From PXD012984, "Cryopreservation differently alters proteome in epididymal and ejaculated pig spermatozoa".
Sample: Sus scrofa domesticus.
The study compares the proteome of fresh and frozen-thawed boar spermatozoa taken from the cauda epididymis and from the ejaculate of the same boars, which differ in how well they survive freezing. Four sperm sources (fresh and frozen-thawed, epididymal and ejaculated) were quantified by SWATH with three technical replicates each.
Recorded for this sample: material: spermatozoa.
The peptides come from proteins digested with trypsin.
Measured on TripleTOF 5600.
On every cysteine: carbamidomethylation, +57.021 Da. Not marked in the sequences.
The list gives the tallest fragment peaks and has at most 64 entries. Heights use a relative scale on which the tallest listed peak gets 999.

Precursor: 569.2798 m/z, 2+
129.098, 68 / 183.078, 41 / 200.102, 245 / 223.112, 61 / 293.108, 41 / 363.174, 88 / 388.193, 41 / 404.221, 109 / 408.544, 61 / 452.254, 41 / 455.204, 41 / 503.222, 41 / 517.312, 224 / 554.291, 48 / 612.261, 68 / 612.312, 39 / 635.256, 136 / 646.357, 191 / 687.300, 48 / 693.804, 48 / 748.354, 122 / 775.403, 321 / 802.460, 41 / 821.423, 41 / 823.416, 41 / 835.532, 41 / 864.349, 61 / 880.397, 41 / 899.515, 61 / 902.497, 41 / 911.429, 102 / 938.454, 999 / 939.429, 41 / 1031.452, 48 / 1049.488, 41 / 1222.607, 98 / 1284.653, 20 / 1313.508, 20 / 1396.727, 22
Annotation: {"y3": 404.22, "y4": 517.31, "y5": 646.36, "y6": 775.40, "y7": 938.45, "b2": 200.10, "y8-NH3": 1049.49, "b2-NH3": 183.08}
First choice: AQYEEITQR [high]
Elemental formula: C48H76N14O18 | Calculated monoisotopic mass: 1136.5462 Da | Explained intensity: 56% | Bonds covered: 5 of 8 | Order not fixed by the main ion series: A1-Q2, T7-R9